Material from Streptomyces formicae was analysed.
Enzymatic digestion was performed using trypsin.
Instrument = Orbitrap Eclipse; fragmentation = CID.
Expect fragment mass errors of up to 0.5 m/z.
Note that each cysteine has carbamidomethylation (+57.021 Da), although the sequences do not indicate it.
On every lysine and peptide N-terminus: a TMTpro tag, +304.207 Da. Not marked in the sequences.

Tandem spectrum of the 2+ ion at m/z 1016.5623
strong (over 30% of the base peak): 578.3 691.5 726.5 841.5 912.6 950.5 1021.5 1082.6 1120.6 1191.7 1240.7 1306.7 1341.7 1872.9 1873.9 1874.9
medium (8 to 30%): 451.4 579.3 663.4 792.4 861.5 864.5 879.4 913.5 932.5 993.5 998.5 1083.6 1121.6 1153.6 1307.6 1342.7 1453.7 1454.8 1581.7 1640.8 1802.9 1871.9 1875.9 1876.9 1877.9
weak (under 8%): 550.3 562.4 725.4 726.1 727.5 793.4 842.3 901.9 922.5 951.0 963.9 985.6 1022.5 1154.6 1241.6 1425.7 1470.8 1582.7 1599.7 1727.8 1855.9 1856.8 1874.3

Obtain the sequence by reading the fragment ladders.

Precursor at m/z 1016.5623 and 2+, hence neutral mass 2031.110 Da.

y series, read from the C-terminus, starting from water plus a proton (19.018):
y1 451.4: +432.4 = K(+304.21)
y2 579.3: +127.9 = Q
y3 726.5: +147.2 = F
y4 841.5: +115.0 = D
y5 912.6: +71.1 = A
y7 1082.6: +170.0 = a gap that could be A + V, or G + L/I
y8 1153.6: +71.0 = A
y9 1240.7: +87.1 = S
y10 1341.7: +101.0 = T
y11 1454.8: +113.1 = L/I
y? 1640.8: +186.0 = a gap that could be W, or A + D, or E + G, or S + V
Beyond the last y ion, up to the whole peptide (MH+): 391.3 = S with the terminal +304.21

b ladder (N-terminus first), start = proton (1.007):
b? 578.3: +577.3 = a gap that could be C(+57.02) + L/I, or S + W, after taking off the terminal +304.21
b? 691.5: +113.2 = L/I
b? 792.4: +100.9 = T
b? 879.4: +87.0 = S
b? 950.5: +71.1 = A
b? 1021.5: +71.0 = A
b? 1120.6: +99.1 = V
b? 1191.7: +71.1 = A
b? 1306.7: +115.0 = D
b? 1453.7: +147.0 = F
b? 1581.7: +128.0 = Q
Difference between MH+ less water and the last b ion: 432.4 = K(+304.21)

Sequence with mass gaps: S<186.0>LTSAAVADFQK. L stands for leucine or isoleucine, which have the same mass.

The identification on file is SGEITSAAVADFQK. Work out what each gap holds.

186.0 Da is GE, whose residues add up to 186.064.
The whole peptide comes to 2031.113 Da, against 2031.110 measured.

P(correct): 0.99
Fragment assignments:
m/z 451.4: y1
m/z 550.3: a3
m/z 562.4: y2-NH3
m/z 578.3: b3
m/z 579.3: y2
m/z 663.4: a4
m/z 691.5: b4
m/z 726.5: y3
m/z 727.5: y3 13C
m/z 792.4: b5
m/z 793.4: b5 13C
m/z 841.5: y4
m/z 842.3: y4 13C
m/z 861.5: b6-H2O
m/z 879.4: b6
m/z 912.6: y5
m/z 913.5: y5 13C
m/z 922.5: a7
m/z 932.5: b7-H2O
m/z 950.5: b7
m/z 993.5: y6-H2O or a8
m/z 1021.5: b8
m/z 1022.5: b8 13C
m/z 1082.6: y7
m/z 1083.6: y7 13C
m/z 1120.6: b9
m/z 1121.6: b9 13C
m/z 1153.6: y8
m/z 1154.6: y8 13C
m/z 1191.7: b10
m/z 1240.7: y9
m/z 1241.6: y9 13C
m/z 1306.7: b11
m/z 1307.6: b11 13C
m/z 1341.7: y10
m/z 1342.7: y10 13C
m/z 1425.7: a12
m/z 1453.7: b12
m/z 1454.8: y11
m/z 1581.7: b13
m/z 1582.7: b13 13C
m/z 1640.8: y13